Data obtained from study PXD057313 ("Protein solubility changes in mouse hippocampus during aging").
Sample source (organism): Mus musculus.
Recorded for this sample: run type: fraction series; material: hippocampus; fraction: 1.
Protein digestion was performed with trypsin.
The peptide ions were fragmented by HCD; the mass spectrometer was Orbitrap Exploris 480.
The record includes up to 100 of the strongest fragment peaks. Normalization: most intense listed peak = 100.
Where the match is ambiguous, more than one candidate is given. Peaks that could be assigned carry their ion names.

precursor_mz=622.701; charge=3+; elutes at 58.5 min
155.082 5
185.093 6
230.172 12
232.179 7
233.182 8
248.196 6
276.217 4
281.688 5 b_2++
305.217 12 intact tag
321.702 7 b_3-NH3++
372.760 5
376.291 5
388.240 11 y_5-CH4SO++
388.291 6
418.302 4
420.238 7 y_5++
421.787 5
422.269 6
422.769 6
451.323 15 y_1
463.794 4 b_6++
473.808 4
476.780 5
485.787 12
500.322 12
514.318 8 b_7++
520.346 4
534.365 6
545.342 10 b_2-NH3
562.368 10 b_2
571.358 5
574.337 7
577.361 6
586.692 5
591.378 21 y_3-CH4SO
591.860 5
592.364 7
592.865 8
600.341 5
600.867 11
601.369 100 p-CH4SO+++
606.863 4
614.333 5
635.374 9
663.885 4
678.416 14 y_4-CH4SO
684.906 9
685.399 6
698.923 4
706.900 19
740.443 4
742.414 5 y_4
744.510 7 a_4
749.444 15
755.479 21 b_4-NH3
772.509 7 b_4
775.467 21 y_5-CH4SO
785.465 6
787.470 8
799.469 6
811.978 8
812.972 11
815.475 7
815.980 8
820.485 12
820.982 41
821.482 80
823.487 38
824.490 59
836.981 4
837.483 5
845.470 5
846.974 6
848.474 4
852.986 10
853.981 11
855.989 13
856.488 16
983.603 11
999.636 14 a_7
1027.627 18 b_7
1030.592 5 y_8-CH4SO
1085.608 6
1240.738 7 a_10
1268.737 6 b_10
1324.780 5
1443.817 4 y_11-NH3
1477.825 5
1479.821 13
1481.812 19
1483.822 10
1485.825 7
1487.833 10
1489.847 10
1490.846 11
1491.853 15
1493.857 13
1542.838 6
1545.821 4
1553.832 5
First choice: [TMTpro]-TRPLPGTPSGM[Oxidation]K[TMTpro]
ID confidence: very likely
Lower-ranked matches: n/a
Modified residues: a TMTpro tag on the N-terminus, oxidation on M11 and a TMTpro tag on K12
Molecular formula: C69[13C]14H142N18[15N]4O23S
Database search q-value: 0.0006
From protein: Cytospin-B (Specc1, Q5SXY1)
Residues: 22-33
Organism: Mus musculus
Measured neutral mass: 1865.081 Da
Residues the ladder does not order: T1-R2, P3-L4, P5-G6, S9-G10